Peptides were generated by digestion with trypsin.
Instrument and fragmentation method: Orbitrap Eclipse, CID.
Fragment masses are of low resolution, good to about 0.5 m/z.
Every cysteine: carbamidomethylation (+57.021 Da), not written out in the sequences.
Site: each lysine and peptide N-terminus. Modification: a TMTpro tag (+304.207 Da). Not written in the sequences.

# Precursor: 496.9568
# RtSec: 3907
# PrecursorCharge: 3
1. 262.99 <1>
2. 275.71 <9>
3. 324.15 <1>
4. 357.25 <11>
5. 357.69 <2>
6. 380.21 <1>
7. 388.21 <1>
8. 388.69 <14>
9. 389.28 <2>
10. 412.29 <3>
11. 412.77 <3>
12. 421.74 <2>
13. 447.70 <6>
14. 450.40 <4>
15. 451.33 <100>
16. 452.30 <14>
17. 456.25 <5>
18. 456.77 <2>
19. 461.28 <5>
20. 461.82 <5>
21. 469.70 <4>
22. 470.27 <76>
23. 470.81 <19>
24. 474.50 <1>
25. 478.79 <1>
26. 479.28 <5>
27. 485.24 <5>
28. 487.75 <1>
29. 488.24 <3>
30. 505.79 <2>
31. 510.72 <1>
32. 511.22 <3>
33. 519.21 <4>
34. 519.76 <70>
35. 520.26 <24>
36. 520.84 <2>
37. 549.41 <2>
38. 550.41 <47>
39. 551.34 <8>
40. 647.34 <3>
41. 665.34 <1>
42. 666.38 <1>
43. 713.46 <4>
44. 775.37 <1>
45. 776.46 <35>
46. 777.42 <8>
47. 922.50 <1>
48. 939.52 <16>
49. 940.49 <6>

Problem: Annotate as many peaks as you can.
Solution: y1 (451.33) | y2 (550.41) | y2^2 (275.71) | y3 (713.46) | y3^2 (357.25) | b3 (647.34) | b4 (776.46) | b4^2 (388.69) | b5 (939.52) | b5^2 (470.27) | b6^2 (519.76) | y4-H2O^2 (412.77) | b5-H2O^2 (461.28) | y1 M+1 (452.30) | y2 M+1 (551.34) | b4 M+1 (777.42) | b5 M+1 (940.49)

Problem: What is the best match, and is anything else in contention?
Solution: DLNEYVK, 99%

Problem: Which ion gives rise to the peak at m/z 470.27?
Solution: m/z 470.27 is b5^2: the first 5 residues (DLNEY), charge 2+.

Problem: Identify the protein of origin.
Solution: Alkyl hydroperoxide reductase E (KY5_2445c, A0A291Q7J0), residues 144 to 150.

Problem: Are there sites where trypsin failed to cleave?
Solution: None present.

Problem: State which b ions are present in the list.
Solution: b3, b4, b5 and b6.